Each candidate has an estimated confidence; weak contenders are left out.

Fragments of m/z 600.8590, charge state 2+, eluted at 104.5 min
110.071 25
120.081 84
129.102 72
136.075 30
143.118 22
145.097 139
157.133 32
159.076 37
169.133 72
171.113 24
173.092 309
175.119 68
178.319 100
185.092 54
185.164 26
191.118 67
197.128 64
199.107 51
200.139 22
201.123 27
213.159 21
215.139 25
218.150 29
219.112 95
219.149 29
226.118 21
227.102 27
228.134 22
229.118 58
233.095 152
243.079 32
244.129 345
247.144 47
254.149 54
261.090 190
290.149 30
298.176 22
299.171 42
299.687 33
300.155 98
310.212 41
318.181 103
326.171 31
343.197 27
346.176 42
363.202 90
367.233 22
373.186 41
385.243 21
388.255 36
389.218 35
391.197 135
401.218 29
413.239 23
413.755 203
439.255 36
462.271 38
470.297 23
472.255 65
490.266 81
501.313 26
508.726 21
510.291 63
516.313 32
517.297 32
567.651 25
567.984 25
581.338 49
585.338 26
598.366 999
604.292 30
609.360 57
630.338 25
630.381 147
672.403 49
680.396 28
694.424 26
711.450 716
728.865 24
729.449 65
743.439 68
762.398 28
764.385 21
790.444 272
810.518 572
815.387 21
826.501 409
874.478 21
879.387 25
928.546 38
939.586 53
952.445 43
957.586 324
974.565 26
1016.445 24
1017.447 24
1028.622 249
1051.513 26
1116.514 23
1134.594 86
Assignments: 175.119 y1 +R, 501.313 y4 +VLN, 598.366 y5 +P, 299.687 y5²⁺, 711.450 y6 +L, 810.518 y7 +V, 957.586 y8 +F, 1028.622 y9 +A, 173.092 b2 +TA, 244.129 b3 +A, 391.197 b4 +F, 490.266 b5 +V, 581.338 y5-NH3, 694.424 y6-NH3, 226.118 b3-H2O, 373.186 b4-H2O, 472.255 b5-H2O, 585.338 b6-H2O, 145.097 a2, 363.202 a4, 462.271 a5, 169.133 PV-CO internal, 185.164 VL-CO internal, 191.118 AF-CO internal, 197.128 PV internal, 200.139 LN-CO internal, 213.159 VL internal, 219.112 AF internal, 219.149 FV-CO internal, 228.134 LN internal, 247.144 FV internal, 290.149 AAF internal, 310.212 VLP internal, 318.181 AFV internal, 389.218 AAFV internal, 120.081 Imm-F
ID: TAAFVLPVLNR (secure)
Elemental formula: C56H93N15O14
Precursor mass error: +0.7 ppm
Bonds covered: 7 of 10
Precursor neutral mass: 1199.703 Da
Likely co-fragmented peptide: LDAIPYLIER, 2+, precursor 601.84. Ions: 229.118 b2, 300.155 b3, 413.239 b4, 510.291 b5, 790.444 y6, 974.565 y8

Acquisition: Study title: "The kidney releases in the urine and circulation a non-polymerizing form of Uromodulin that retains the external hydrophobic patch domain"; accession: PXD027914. Sample conditions: organism: Homo sapiens; method: Orbitrap Fusion Lumos, trypsin digest, EThcD. The digestion used trypsin. The fragmentation method was HCD.